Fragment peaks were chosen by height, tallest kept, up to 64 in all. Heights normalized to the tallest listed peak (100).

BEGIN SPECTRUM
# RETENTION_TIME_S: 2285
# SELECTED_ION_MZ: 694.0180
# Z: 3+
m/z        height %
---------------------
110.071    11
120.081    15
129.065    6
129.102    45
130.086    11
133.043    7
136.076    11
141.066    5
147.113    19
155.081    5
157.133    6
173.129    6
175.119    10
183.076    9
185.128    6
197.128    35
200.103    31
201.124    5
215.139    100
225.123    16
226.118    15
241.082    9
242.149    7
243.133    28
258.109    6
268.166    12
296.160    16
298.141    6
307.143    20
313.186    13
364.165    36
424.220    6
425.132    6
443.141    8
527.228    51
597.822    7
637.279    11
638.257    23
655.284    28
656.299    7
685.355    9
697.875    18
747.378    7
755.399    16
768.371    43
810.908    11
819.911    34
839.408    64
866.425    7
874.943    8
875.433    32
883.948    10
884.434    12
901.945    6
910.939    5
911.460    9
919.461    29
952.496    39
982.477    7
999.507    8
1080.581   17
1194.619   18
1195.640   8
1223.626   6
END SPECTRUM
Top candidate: ELAQEDSLNKLALQYGC(+57.02)K, 0.99
Precursor mass error: +0.7 ppm; Intensity explained: 78%
Interpreted peaks: 129.102 is y1-H2O, 130.086 is y1-NH3, 133.043 is C(cam) immonium, 136.076 is Y immonium, 147.113 is y1, 157.133 is int(LA-CO), 173.129 is int(SL-CO), 185.128 is int(LA), 200.103 is int(AQ), 201.124 is int(SL), 215.139 is a2, 225.123 is b2-H2O, 242.149 is int(LQ), 243.133 is b2, 258.109 is int(QE), 296.160 is b3-H2O, 307.143 is y2, 313.186 is int(LAQ), 364.165 is y3, 424.220 is b4-H2O, 527.228 is y4, 597.822 is y10²⁺, 638.257 is y5-NH3, 655.284 is y5, 697.875 is y12²⁺, 755.399 is y13²⁺, 768.371 is y6, 810.908 is y14-H2O²⁺, 819.911 is y14²⁺, 839.408 is y7, 874.943 is y15-H2O²⁺, 875.433 is y15-NH3²⁺, 883.948 is y15²⁺, 910.939 is y16-NH3²⁺, 919.461 is y16²⁺, 952.496 is y8, 1080.581 is y9, 1194.619 is y10, 1223.626 is b11-H2O

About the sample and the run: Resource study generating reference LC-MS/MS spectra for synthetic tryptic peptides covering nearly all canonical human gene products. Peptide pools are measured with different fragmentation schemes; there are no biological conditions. Conditions of this sample: run type: standard. Tandem mass spectra were obtained by HCD. No biological sample was used; the peptides were synthesised.